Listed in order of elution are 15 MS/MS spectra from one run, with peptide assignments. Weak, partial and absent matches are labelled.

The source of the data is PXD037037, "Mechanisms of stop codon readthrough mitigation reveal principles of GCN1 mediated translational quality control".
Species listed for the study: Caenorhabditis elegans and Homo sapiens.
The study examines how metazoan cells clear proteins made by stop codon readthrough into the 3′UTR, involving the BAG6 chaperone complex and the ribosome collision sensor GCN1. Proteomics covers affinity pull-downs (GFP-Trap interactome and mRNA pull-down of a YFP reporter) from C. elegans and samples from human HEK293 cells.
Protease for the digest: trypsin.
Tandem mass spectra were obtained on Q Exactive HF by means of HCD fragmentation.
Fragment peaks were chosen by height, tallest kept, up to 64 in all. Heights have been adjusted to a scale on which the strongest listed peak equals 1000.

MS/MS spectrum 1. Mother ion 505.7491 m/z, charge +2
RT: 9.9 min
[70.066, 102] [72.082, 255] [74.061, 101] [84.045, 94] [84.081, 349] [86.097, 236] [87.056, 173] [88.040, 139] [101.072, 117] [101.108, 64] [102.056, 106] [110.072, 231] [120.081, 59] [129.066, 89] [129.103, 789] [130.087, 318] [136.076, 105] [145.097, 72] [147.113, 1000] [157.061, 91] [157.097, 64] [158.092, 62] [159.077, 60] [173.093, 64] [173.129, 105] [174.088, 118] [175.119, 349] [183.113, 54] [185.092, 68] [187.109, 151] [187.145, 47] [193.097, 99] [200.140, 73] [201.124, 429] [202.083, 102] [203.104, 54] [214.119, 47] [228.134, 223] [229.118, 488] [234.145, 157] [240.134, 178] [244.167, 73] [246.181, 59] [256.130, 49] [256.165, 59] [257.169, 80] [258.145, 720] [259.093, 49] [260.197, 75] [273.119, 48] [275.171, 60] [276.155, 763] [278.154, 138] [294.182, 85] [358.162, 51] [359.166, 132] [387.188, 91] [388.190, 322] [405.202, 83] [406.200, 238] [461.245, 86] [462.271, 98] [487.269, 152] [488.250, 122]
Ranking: {"NSNNTK(+58.01)FK": "long shot, 20%", "SIM(+15.99)KEEEK via the M+1 peak": "long shot, 5%"}
The evidence is split between these peptides.
Labelled peaks (best match):
ion	m/z
y1	147.113
y2	294.182
b2	202.083
b6++	359.166
y1-H2O	129.103
y1-NH3	130.087
y3-H2O	462.271
a1	87.056
a2	174.088
T immonium	74.061
K-NH3 immonium	84.081
K immonium	101.108
F immonium	120.081

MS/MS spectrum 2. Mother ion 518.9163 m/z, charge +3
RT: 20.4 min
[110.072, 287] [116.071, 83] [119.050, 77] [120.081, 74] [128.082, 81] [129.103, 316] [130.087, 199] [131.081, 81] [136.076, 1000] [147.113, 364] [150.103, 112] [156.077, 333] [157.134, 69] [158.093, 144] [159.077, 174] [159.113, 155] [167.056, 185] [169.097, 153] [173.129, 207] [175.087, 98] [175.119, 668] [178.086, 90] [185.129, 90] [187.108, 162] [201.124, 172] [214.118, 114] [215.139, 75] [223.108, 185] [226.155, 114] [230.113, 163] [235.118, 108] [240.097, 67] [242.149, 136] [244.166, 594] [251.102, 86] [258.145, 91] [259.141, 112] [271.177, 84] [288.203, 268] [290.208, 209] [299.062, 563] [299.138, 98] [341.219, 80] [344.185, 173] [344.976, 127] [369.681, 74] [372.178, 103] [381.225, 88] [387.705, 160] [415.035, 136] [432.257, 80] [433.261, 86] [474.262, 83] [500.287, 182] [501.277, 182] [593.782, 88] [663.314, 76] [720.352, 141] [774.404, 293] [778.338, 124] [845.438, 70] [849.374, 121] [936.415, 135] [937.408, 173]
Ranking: {"YSTQETAPHRVEH": "toss-up, 55%"}
Labelled peaks:
ion	m/z
y1	156.077
y6	774.404
y6++	387.705
y7	845.438
b2	251.102
y10-NH3++	593.782
a2	223.108
H immonium	110.072
Y immonium	136.076

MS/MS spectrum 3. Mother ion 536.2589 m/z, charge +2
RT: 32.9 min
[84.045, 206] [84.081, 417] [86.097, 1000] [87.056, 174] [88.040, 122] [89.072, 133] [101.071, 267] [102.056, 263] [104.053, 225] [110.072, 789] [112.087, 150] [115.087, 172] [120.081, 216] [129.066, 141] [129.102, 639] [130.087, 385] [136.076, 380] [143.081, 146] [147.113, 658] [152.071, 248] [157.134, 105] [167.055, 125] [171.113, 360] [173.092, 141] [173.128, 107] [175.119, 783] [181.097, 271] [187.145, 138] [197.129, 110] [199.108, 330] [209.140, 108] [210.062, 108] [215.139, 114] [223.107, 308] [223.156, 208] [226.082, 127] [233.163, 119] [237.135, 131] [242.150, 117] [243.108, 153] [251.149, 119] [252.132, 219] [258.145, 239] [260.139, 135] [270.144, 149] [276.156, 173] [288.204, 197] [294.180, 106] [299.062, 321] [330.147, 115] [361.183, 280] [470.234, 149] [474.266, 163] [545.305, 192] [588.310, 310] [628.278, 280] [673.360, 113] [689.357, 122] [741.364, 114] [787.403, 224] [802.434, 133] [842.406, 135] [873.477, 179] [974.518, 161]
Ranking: {"MPTIGHGSDR via the M+1 peak": "likely, 75%"}
Labelled peaks:
ion	m/z
y1	175.119
y6	628.278
y7	741.364
y8	842.406
y9++	470.234
b3	330.147
L/I immonium	86.097
D immonium	88.040
M immonium	104.053
H immonium	110.072
R-NH3 immonium	112.087

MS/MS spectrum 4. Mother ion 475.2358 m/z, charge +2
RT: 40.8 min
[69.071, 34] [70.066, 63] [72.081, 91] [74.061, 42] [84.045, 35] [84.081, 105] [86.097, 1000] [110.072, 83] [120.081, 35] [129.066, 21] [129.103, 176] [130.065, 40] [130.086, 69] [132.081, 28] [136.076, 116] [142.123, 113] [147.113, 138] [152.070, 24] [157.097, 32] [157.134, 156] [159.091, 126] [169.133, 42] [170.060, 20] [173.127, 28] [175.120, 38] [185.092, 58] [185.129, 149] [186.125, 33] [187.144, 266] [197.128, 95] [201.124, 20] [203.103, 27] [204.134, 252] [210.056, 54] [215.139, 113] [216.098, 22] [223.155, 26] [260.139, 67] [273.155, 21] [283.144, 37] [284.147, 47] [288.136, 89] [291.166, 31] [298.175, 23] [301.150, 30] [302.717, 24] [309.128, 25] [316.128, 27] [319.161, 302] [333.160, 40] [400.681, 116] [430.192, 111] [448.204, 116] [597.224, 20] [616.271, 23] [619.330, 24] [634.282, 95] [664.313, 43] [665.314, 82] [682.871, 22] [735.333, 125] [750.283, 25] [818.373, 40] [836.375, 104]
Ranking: {"ITTWEN(+0.98)GK": "near certain, 99%"}
Modifications: deamidation on N6 | Molecular formula: C42H64N10O15 | Explained intensity: 68% | Bonds covered: 7 of 7 | Protein match: ATP synthase subunit epsilon, mitochondrial (hpo-18, O16298) | Protein positions: 44-51 | Protein's organism: Caenorhabditis elegans | Order not shown by the fragments: none
Labelled peaks:
ion	m/z
y1	147.113
y2	204.134
y3	319.161
y4	448.204
y5	634.282
y6	735.333
y7	836.375
b2	215.139
y1-H2O	129.103
y1-NH3	130.086
y2-H2O	186.125
y3-H2O	301.150
y4-H2O	430.192
y5-H2O	616.271
y5-NH3++	309.128
y7-H2O	818.373
b2-H2O	197.128
b3-H2O	298.175
a2	187.144
TT-H2O internal	185.092
TT internal	203.103
TW-CO internal	260.139
TW internal	288.136
WE internal	316.128
T immonium	74.061
E-H2O immonium	84.045
K-NH3 immonium	84.081
L/I immonium	86.097
W immonium	159.091

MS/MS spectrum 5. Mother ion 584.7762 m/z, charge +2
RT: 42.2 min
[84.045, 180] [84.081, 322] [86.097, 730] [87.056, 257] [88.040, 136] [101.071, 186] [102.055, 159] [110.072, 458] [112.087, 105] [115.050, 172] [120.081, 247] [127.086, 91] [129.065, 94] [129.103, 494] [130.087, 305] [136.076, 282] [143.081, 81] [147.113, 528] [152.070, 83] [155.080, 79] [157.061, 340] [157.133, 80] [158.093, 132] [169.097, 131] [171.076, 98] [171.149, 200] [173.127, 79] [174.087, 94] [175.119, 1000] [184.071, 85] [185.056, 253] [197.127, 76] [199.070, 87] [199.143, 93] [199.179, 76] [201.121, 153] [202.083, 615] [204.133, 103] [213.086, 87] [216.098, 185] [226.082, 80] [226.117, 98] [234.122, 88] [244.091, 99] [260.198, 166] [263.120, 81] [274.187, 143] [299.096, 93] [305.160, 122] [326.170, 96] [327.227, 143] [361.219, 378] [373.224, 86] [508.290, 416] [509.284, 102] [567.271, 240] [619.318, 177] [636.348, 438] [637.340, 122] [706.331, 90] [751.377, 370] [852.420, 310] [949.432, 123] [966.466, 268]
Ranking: {"SNNTDQFSVR via the M+1 peak": "near certain, 99%"}
Modifications: none | Molecular formula: C47H74N16O19 | Explained intensity: 45% | Bonds covered: 8 of 9 | Protein match: ABC transporter ced-7 (ced-7, P34358) | Protein positions: 985-994 | Protein's organism: Caenorhabditis elegans | Order not shown by the fragments: S1-N2
Labelled peaks:
ion	m/z
y1	175.119
y2	274.187
y3	361.219
y4	508.290
y5	636.348
y6	751.377
y7	852.420
y8	966.466
b2	202.083
y1-NH3	158.093
y5-NH3	619.318
y8-NH3	949.432
b2-H2O	184.071
b2-NH3	185.056
b3-NH3	299.096
a2	174.087
Q-NH3 immonium	84.045
N immonium	87.056
D immonium	88.040
Q immonium	101.071
R-NH3 immonium	112.087
F immonium	120.081

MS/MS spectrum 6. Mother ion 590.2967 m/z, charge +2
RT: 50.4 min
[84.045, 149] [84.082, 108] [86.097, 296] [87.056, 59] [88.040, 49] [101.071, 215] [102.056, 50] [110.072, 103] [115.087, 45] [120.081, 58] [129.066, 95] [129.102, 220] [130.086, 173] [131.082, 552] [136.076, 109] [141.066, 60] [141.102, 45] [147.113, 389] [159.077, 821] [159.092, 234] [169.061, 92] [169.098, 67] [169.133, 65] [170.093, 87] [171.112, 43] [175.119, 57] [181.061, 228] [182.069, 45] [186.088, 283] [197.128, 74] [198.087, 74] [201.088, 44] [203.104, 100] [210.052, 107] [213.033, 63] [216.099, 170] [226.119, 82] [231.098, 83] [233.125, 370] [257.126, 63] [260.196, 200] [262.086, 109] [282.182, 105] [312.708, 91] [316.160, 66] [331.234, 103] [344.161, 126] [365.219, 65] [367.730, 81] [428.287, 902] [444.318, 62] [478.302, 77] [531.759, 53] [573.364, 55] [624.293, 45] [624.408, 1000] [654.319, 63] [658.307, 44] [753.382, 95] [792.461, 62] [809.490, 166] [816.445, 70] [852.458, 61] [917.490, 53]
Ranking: {"NM(+15.99)TDQELAIK via the M+1 peak": "very likely, 90%"}
Modifications: oxidation on M2 | Molecular formula: C48H83N13O19S | Explained intensity: 25% | Bonds covered: 7 of 9 | Protein match: 26S proteasome non-ATPase regulatory subunit 14 (rpn-11, O76577) | Protein positions: 266-275 | Protein's organism: Caenorhabditis elegans | Order not shown by the fragments: N1-M2, D4-Q5
Labelled peaks:
ion	m/z
y1	147.113
y2	260.196
y3	331.234
y4	444.318
y5	573.364
y7	816.445
y8	917.490
b2	262.086
y1-H2O	129.102
y1-NH3	130.086
b2-CH4SO	198.087
a1	87.056
E-H2O immonium	84.045
K-NH3 immonium	84.082
L/I immonium	86.097
D immonium	88.040
Q immonium	101.071
E immonium	102.056

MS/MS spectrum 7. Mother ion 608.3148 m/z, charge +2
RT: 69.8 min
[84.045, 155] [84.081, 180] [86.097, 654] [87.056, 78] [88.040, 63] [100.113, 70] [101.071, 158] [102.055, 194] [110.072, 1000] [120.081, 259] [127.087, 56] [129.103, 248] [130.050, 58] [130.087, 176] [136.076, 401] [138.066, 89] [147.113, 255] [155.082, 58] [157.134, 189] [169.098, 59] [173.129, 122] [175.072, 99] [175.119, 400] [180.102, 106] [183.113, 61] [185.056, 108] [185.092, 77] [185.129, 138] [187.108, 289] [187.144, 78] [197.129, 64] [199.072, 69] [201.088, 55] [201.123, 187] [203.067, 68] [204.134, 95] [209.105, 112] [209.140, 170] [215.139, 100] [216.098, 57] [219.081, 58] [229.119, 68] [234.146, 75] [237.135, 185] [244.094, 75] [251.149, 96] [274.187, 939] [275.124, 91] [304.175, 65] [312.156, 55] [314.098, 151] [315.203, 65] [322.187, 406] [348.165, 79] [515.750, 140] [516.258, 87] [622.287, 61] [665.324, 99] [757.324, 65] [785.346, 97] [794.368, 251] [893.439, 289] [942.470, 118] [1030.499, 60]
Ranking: {"LAHVEFEDVR via the M+1 peak": "near certain, 99%"}
Modifications: none | Molecular formula: C54H83N15O17 | Explained intensity: 57% | Bonds covered: 6 of 9 | Protein match: glutathione transferase (gst-24, Q93694) | Protein positions: 24-33 | Protein's organism: Caenorhabditis elegans | Order not shown by the fragments: L1-A2, F6-D8
Labelled peaks:
ion	m/z
y1	175.119
y2	274.187
y5	665.324
y6	794.368
y7	893.439
y8	1030.499
y8++	515.750
b2	185.129
b3	322.187
b3-H2O	304.175
a2	157.134
VE-CO internal	201.123
AH internal	209.105
HV-CO internal	209.140
VE internal	229.119
HV internal	237.135
E-H2O immonium	84.045
L/I immonium	86.097
D immonium	88.040
E immonium	102.055
H immonium	110.072
F immonium	120.081

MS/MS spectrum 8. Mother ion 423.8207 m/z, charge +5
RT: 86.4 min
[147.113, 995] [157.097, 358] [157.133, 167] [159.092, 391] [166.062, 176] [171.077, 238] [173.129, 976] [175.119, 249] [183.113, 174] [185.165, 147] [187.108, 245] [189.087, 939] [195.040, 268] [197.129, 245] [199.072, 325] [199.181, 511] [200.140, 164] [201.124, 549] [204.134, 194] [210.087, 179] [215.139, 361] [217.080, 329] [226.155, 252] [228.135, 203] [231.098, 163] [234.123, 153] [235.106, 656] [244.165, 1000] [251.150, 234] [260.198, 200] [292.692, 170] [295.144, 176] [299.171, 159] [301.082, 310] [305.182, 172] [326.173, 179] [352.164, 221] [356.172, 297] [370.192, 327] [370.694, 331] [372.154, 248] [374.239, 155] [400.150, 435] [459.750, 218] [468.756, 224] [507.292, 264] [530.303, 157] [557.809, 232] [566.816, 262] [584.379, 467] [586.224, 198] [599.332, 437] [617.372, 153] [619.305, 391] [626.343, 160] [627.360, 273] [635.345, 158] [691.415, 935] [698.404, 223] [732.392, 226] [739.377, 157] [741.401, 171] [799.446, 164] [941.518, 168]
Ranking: {"DTDGTELIHPVHTVAFHPK via the M+1 peak": "near certain, 99%"}
Modifications: none | Molecular formula: C95H144N26O29 | Explained intensity: 31% | Bonds covered: 9 of 18 | Protein match: Mitotic checkpoint protein bub-3 (bub-3, Q9XWH0) | Protein positions: 244-262 | Protein's organism: Caenorhabditis elegans | Order not shown by the fragments: D1-T2, D3-I8, P10-V11, A15-H17
Labelled peaks:
ion	m/z
y1	147.113
y2	244.165
y5	599.332
y6	698.404
y7	799.446
y8++	468.756
y10++	566.816
y11++	635.345
b2	217.080
y2-H2O	226.155
y8-H2O++	459.750
y10-H2O++	557.809
y11-H2O++	626.343
b2-H2O	199.072
a2	189.087
AFH internal	356.172

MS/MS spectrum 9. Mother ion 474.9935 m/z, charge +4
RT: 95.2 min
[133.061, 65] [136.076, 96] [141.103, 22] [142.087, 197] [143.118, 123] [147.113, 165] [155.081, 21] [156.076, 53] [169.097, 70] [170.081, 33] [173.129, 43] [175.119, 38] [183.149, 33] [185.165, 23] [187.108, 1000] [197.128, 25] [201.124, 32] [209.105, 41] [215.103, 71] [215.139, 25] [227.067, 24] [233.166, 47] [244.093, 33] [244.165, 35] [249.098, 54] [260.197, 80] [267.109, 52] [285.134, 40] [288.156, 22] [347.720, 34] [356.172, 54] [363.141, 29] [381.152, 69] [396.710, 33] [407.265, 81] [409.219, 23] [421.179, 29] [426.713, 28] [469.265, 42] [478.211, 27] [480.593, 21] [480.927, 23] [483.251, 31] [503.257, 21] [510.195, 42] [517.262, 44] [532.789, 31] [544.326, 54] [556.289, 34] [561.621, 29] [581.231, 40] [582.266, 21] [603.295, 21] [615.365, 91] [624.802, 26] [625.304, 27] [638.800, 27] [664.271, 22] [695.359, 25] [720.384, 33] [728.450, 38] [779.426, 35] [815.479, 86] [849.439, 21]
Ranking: {"DVDQHEATK(+58.01)SIAHFLK": "likely, 70%"}
Labelled peaks:
ion	m/z
y1	147.113
y2	260.197
y3	407.265
y4	544.326
y5	615.365
y6	728.450
y7	815.479
y12++	720.384
y12+++	480.593
y14+++	561.621
b2	215.103
a2	187.108
SI-CO internal	173.129
SI internal	201.124
AH internal	209.105
DQ internal	244.093
HE-H2O internal	249.098
HE internal	267.109
HF internal	285.134
TK(+58.01) internal	288.156
AHF internal	356.172
DQH internal	381.152
SIAH internal	409.219
DQHE internal	510.195
y12+++ iso1	480.927

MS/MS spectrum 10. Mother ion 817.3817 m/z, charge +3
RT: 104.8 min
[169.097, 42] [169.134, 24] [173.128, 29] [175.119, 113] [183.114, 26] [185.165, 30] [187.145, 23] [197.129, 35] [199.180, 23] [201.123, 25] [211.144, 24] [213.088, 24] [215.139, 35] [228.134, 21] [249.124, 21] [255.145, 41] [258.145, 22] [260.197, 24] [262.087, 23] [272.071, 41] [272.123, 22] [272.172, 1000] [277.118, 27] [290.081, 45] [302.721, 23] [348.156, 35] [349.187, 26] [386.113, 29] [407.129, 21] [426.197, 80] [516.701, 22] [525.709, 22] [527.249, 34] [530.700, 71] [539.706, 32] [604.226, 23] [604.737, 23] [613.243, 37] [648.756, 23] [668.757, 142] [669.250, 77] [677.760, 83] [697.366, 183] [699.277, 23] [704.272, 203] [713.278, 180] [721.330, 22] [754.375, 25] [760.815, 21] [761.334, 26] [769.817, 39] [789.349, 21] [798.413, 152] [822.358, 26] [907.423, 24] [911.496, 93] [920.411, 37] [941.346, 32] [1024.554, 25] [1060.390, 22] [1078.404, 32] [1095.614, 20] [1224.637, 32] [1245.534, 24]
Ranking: {"EC(+57.02)NEGDHVHFEALITPVNDPR via the M+1 peak": "near certain, 99%"}
Modifications: carbamidomethylation on C2 | Molecular formula: C104H157N31O36S | Explained intensity: 81% | Bonds covered: 11 of 20 | Protein match: Kettin homolog (ketn-1, V6CLP5) | Protein positions: 3061-3081 | Protein's organism: Caenorhabditis elegans | Order not shown by the fragments: E1-C2, N3-V8, P16-D19
Labelled peaks:
ion	m/z
y1	175.119
y2	272.172
y6	697.366
y6++	349.187
y7	798.413
y8	911.496
y10	1095.614
b2	290.081
b8	941.346
b9	1078.404
b9++	539.706
b10++	613.243
b11++	677.760
b12++	713.278
b13++	769.817
y2-NH3	255.145
b2-H2O	272.071
b3-H2O	386.113
b9-H2O	1060.390
b9-H2O++	530.700
b10-H2O++	604.226
b11-H2O++	668.757
b11-NH3++	669.250
b12-H2O++	704.272
b13-H2O++	760.815
a2	262.087
PV-CO internal	169.134
IT-CO internal	187.145
PV internal	197.129
DP internal	213.088
IT internal	215.139
FE-CO internal	249.124
FE internal	277.118
FEA internal	348.156
PVND internal	426.197

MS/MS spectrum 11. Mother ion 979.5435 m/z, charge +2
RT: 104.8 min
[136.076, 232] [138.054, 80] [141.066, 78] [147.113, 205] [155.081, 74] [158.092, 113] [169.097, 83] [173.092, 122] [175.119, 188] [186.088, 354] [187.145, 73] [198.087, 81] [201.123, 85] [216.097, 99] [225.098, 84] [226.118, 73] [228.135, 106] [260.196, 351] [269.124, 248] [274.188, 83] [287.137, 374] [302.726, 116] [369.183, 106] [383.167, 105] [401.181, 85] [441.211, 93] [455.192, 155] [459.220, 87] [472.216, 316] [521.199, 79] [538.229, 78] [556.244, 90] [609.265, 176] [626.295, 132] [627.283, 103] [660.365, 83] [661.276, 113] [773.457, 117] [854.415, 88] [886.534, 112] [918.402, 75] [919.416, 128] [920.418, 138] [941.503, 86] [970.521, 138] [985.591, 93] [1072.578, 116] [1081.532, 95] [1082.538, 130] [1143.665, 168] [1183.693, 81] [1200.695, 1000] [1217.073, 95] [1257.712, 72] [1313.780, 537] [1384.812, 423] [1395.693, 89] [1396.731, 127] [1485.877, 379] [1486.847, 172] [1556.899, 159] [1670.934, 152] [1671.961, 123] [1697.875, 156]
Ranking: {"NATNATAIGGTVIIREDLK via the M+1 peak": "near certain, 99%"}
Modifications: none | Molecular formula: C83H145N25O29 | Explained intensity: 67% | Bonds covered: 14 of 18 | Protein match: Phosphoethanolamine N-methyltransferase 2 (pmt-2, Q22993) | Protein positions: 90-108 | Protein's organism: Caenorhabditis elegans | Order not shown by the fragments: N1-A2, G10-T11, R15-D17
Labelled peaks:
ion	m/z
y1	147.113
y2	260.196
y5	660.365
y6	773.457
y7	886.534
y8	985.591
y10	1143.665
y11	1200.695
y12	1313.780
y13	1384.812
y14	1485.877
y15	1556.899
y16	1670.934
b2	186.088
b3	287.137
b4	401.181
b5	472.216
b17	1697.875
b3-H2O	269.124
b4-H2O	383.167
b5-NH3	455.192
b6-NH3	556.244
b7-H2O	626.295
b7-NH3	627.283
b10-NH3	854.415
a2	158.092
parent-NH3++	970.521
AT-H2O internal	155.081
AT internal	173.092
TN-H2O internal	198.087
TV internal	201.123
TN internal	216.097
IGG internal	228.135

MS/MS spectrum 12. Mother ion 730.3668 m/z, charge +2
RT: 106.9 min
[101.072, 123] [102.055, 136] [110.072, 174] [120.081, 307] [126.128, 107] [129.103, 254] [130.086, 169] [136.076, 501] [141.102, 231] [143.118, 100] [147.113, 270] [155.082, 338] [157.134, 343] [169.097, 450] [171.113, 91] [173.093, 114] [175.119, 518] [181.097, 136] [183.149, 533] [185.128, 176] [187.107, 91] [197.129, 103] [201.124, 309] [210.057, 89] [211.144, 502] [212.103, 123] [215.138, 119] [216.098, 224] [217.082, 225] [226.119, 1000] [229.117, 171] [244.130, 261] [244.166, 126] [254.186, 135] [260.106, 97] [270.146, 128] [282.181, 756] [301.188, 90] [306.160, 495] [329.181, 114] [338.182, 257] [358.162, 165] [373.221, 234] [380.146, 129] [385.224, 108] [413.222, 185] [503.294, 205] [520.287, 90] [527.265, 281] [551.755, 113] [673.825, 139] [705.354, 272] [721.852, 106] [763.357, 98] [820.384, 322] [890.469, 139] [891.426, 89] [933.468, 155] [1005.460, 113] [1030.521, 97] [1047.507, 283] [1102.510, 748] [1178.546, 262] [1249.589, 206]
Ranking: {"ATALPNQGVWDMR via the M+1 peak": "near certain, 99%"}
Modifications: none | Molecular formula: C63H99N19O19S | Explained intensity: 31% | Bonds covered: 7 of 12 | Protein match: Protein argonaute-1 (alg-1, G5EES3) | Protein positions: 590-602 | Protein's organism: Caenorhabditis elegans | Order not shown by the fragments: A1-T2, N6-Q7, G8-D11
Labelled peaks:
ion	m/z
y1	175.119
y2	306.160
y6	763.357
y8	1005.460
y9	1102.510
y9++	551.755
b2	173.093
b3	244.130
b2-H2O	155.082
b3-H2O	226.119
ALP internal	282.181
Q immonium	101.072

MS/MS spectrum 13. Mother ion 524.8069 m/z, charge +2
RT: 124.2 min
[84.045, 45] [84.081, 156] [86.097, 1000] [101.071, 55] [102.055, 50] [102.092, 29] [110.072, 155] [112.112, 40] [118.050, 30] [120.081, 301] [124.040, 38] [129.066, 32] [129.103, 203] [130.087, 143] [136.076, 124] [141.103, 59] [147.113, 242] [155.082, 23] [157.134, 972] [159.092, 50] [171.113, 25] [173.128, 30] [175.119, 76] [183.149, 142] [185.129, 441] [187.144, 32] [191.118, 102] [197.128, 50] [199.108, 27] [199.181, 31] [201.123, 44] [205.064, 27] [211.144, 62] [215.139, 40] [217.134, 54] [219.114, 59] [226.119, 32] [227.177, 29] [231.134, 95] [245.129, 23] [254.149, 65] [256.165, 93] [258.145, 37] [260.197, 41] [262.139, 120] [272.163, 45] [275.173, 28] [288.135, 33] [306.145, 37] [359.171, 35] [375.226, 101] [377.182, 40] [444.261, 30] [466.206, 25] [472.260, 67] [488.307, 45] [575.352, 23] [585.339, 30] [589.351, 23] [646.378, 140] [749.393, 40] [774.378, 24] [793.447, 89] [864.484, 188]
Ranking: {"AIAFGTLLDK": "near certain, 99%"}
Modifications: none | Molecular formula: C49H81N11O14 | Explained intensity: 73% | Bonds covered: 8 of 9 | Protein match: Probable serine/threonine-protein phosphatase PP2A regulatory subunit (paa-1, Q09543) | Protein positions: 230-239 | Protein's organism: Caenorhabditis elegans | Order not shown by the fragments: A1-I2
Labelled peaks:
ion	m/z
y1	147.113
y2	262.139
y3	375.226
y4	488.307
y5	589.351
y6	646.378
y7	793.447
y8	864.484
b2	185.129
b3	256.165
y1-H2O	129.103
y1-NH3	130.087
a2	157.134
TL-CO internal	187.144
AF-CO internal	191.118
TL-H2O internal	197.128
LL-CO internal	199.181
TL internal	215.139
AF internal	219.114
LL internal	227.177
GTL-H2O internal	254.149
GTL internal	272.163
FGT-H2O internal	288.135
FGT internal	306.145
AFGT internal	377.182
K-NH3 immonium	84.081
L/I immonium	86.097
F immonium	120.081

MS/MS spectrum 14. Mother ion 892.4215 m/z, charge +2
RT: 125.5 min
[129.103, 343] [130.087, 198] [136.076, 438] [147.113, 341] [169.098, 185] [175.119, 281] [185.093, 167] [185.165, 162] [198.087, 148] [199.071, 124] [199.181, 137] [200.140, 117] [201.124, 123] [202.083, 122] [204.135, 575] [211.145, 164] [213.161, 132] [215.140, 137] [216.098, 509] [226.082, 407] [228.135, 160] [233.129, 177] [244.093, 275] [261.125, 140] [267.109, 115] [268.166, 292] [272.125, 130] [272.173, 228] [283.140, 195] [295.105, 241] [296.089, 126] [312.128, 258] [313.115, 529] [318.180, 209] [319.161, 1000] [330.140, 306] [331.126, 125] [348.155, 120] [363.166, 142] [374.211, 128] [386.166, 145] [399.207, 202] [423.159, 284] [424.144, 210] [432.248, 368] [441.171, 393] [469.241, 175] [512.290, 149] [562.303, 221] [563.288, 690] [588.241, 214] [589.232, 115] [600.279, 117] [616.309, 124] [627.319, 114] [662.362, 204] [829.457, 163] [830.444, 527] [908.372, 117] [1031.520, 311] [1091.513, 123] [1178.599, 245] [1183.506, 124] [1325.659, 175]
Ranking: {"ENSQFFSNPAVMIN(+0.98)GK": "near certain, 99%"}
Modifications: deamidation on N14 | Molecular formula: C78H118N20O26S | Explained intensity: 61% | Bonds covered: 12 of 15 | Protein match: CUB_2 domain-containing protein (B0024.4, Q17420) | Protein positions: 189-204 | Protein's organism: Caenorhabditis elegans | Order not shown by the fragments: E1-N2, S7-N8, P9-A10
Labelled peaks:
ion	m/z
y1	147.113
y2	204.135
y3	319.161
y4	432.248
y5	563.288
y6	662.362
y8	830.444
y10	1031.520
y11	1178.599
y12	1325.659
b2	244.093
b3	331.126
y1-H2O	129.103
y1-NH3	130.087
b2-H2O	226.082
b3-H2O	313.115
b4-H2O	441.171
b5-H2O	588.241
b5-NH3	589.232
a2	216.098
PA internal	169.098
NS internal	202.083
PAV internal	268.166
NPA internal	283.140
NSQ internal	330.140
SQF internal	363.166
PAVM internal	399.207
PAVMI internal	512.290
PAVMIN(+0.98) internal	627.319

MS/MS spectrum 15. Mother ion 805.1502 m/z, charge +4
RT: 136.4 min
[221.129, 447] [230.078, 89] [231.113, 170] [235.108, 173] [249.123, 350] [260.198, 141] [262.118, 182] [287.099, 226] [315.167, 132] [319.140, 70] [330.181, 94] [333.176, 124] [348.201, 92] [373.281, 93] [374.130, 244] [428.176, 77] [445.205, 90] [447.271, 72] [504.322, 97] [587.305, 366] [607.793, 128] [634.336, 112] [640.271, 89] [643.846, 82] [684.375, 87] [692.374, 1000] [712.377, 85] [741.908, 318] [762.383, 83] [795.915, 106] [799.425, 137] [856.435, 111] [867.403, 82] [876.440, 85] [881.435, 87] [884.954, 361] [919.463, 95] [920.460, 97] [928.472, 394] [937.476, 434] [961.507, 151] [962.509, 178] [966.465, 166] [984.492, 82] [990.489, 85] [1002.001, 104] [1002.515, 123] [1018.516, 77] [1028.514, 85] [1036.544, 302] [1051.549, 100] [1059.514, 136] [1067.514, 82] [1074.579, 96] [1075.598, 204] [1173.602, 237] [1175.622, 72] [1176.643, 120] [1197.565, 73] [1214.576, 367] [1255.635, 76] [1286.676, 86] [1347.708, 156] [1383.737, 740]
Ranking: {"FTVNLHTNTADFSGNDVPLHVSVRFDEGK via the M+1 peak": "near certain, 99%"}
Modifications: none | Molecular formula: C142H214N40O46 | Explained intensity: 73% | Bonds covered: 17 of 28 | Protein match: 32 kDa GBP (lec-2, Q20684) | Protein positions: 1005-1033 | Protein's organism: Caenorhabditis elegans | Order not shown by the fragments: F1-T2, V3-L5, T7-T9, S22-D26, E27-K29
Labelled peaks:
ion	m/z
y3	333.176
y8	937.476
y9	1036.544
y10	1173.602
y10++	587.305
y11	1286.676
y11++	643.846
y12	1383.737
y12++	692.374
y13++	741.908
y14++	799.425
y15++	856.435
y16++	884.954
y17++	928.472
y18++	1002.001
y19++	1059.514
y24+++	881.435
b2	249.123
b6	712.377
b9	1028.514
b11	1214.576
b11++	607.793
y3-H2O	315.167
y8-H2O	919.463
y16-NH3++	876.440
b2-H2O	231.113
b3-H2O	330.181
b4-NH3	445.205
b11-NH3	1197.565
a2	221.129
ND internal	230.078
FS internal	235.108
GND internal	287.099
PLH internal	348.201
SGND internal	374.130
VPLH internal	447.271
y8-H2O iso1	920.460